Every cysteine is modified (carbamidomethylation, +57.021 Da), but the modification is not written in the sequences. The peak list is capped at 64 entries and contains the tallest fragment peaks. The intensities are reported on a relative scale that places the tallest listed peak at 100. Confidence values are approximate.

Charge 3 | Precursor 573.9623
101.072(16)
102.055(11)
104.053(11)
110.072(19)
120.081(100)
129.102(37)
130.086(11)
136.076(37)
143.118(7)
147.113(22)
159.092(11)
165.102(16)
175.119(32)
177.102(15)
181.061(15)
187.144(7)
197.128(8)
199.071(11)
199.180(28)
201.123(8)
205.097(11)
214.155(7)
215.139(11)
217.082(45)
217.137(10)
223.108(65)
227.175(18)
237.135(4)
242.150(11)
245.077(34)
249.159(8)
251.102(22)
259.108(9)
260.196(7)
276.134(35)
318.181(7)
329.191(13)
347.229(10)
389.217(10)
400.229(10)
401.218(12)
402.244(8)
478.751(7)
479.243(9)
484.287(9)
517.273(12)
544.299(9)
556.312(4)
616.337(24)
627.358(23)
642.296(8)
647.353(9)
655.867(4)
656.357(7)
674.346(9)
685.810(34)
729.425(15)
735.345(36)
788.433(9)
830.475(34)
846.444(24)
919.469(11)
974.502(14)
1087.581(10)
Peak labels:
147.113 → y1+
260.196 → y2+
347.229 → y3+
484.287 → y4+
647.353 → y5+
846.444 → y7+
974.502 → y8+
1087.581 → y9+
544.299 → y9++
245.077 → b2+
129.102 → y1-H2O+
130.086 → y1-NH3+
478.751 → y8-H2O++
479.243 → y8-NH3++
655.867 → y11-H2O++
656.357 → y11-NH3++
217.082 → a2+
389.217 → internal-FQL
101.072 → Q immonium
102.055 → E immonium
110.072 → H immonium
120.081 → F immonium
136.076 → Y immonium
Best hit: DEFQLLQAQYHSLK (near certain)
Mods: none; Molecular formula: C78H118N20O24; Monoisotopic mass: 1718.8628 Da; Source protein: TLE family member 5 (TLE5, Q08117); Location: 31-44; Neutral mass: 1718.865 Da
Looks chimeric with: GFITIVDVQR, 2+, precursor 574.33. Ions: y1+ 175.119, b2+ 205.097, b3+ 318.181, y3+ 402.244, y4+ 517.273, y5+ 616.337, y6+ 729.425, y7+ 830.475

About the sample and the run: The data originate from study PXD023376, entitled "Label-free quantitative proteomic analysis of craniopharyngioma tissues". The sample originates from Homo sapiens. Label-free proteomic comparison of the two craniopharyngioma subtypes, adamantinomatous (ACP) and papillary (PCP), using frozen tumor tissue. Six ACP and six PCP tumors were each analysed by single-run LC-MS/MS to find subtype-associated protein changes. Frozen tumor tissue digested with trypsin; label-free nanoLC-MS/MS on Ultimate 3000 RSLC with EASY-Spray C18 50 cm column coupled to Q Exactive Plus, data-dependent top-15 HCD acquisition. Experimental condition: material: tumor tissue; clinical group: adamantinomatous craniopharyngioma. Protease: trypsin. Spectra from Q Exactive Plus, fragmentation method HCD.